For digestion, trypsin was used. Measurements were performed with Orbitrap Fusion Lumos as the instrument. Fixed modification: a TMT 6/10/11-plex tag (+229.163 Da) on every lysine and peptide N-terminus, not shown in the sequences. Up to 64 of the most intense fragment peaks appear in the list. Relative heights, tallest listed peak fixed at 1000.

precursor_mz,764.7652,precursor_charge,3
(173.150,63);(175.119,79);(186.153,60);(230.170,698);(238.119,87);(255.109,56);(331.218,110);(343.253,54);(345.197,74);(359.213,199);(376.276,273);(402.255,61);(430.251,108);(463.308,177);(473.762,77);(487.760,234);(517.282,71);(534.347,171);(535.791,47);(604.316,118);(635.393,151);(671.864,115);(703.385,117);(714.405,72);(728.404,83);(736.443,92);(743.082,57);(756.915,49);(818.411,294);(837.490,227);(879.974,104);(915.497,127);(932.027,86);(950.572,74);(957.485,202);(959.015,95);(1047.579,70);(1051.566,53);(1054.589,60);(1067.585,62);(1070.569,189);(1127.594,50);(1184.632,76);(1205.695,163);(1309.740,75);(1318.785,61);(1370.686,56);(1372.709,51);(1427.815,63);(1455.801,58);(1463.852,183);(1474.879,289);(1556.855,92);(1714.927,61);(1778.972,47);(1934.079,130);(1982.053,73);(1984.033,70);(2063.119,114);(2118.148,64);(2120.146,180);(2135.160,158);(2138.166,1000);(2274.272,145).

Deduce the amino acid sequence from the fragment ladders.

From precursor m/z 764.7652 and charge 3+, the neutral mass comes to 2291.274 Da.

y series read C-terminus first; origin at water plus a proton (19.018):
y1 376.276: +357.258 = K(+229.16)
y2 463.308: +87.032 = S
y3 534.347: +71.039 = A
y4 635.393: +101.046 = T
y5 736.443: +101.050 = T
y6 837.490: +101.047 = T
y7 950.572: +113.082 = L/I
y(n) 1205.695: +255.123 = a gap (residues unknown)
y(n) 1318.785: +113.090 = L/I
y(n) 1474.879: +156.094 = R
y(n) 1934.079: +459.200 = a gap (residues unknown)
Step from the final y ion to the whole peptide (MH+): 358.20 = E with the terminal +229.16

b ladder from the N-terminus, baseline proton = 1.007:
b1 359.213: +358.206 = E with the terminal +229.16
b2 430.251: +71.038 = A
b3 517.282: +87.031 = S
b4 604.316: +87.034 = S
b5 703.385: +99.069 = V
b6 818.411: +115.026 = D
b(n) 1455.801: +637.390 = a gap (residues unknown)
b(n) 1556.855: +101.054 = T

These singly charged ions give only part of the sequence: EASSVDRL[255.123 Da]LTTTASK. Any L could be I.

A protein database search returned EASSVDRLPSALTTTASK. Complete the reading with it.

- PSA: calculated 255.122, observed 255.123
Peptide mass: 2291.274 Da (calculated).

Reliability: 0.99
Fragment assignments:
whole tag 230.170
a1 331.218
b1 359.213
y1 376.276
a2 402.255
b2 430.251
y2 463.308
b7²⁺ 487.760
b3 517.282
y3 534.347
b8-NH3²⁺ 535.791
b4 604.316
y4 635.393
b11²⁺ 671.864
b5 703.385
b12²⁺ 728.404
y5 736.443
b6 818.411
y6 837.490
b15²⁺ 879.974
b16²⁺ 915.497
y16²⁺ 932.027
y7 950.572
b7-NH3 957.485
b17²⁺ 959.015
b8-NH3 1070.569
y10 1205.695
y11 1318.785
a12 1427.815
b12 1455.801
y12 1474.879
b13 1556.855
y17 1934.079